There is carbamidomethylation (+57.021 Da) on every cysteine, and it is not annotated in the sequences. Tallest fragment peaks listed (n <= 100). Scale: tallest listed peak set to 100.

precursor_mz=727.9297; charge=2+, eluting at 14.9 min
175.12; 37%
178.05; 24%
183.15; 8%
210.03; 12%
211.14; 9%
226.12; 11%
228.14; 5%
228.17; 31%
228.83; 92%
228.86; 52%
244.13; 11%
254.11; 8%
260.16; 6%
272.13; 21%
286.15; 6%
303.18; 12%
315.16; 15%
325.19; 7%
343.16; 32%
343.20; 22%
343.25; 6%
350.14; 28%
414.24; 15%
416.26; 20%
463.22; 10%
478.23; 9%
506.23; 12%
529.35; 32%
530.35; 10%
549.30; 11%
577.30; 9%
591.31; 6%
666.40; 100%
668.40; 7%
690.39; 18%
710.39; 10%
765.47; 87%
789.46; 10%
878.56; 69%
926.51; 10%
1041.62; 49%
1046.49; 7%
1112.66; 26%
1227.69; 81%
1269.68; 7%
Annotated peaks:
175.12 → y1 +R
303.18 → y2 +Q
416.26 → y3 +I
529.35 → y4 +L
666.40 → y5 +H
765.47 → y6 +V
878.56 → y7 +L
1041.62 → y8 +Y
1112.66 → y9 +A
1227.69 → y10 +D
228.17 → b2 +VK
343.20 → b3 +D
414.24 → b4 +A
577.30 → b5 +Y
690.39 → b6 +L
789.46 → b7 +V
926.51 → b8 +H
286.15 → y2-NH3
211.14 → b2-NH3
325.19 → b3-H2O
244.13 → internal KD
315.16 → internal KDA
350.14 → internal DAY
463.22 → internal DAYL
478.23 → internal KDAY
Interpretation: VKDAYLVHLIQR - 0.99
Molecular formula: C67H111N19O17
Calculated mass: 1453.8405 Da
Precursor mass error: +3.0 ppm
Explained intensity: 68%
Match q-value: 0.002
Taxon: Homo sapiens
Precursor neutral mass: 1453.845 Da
Order not shown by the fragments: V1-K2

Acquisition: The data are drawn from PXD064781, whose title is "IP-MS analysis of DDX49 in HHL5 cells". The biological material was derived from Homo sapiens. Digested with trypsin. The instrument in this experiment was Orbitrap Exploris 480; ions were fragmented by HCD.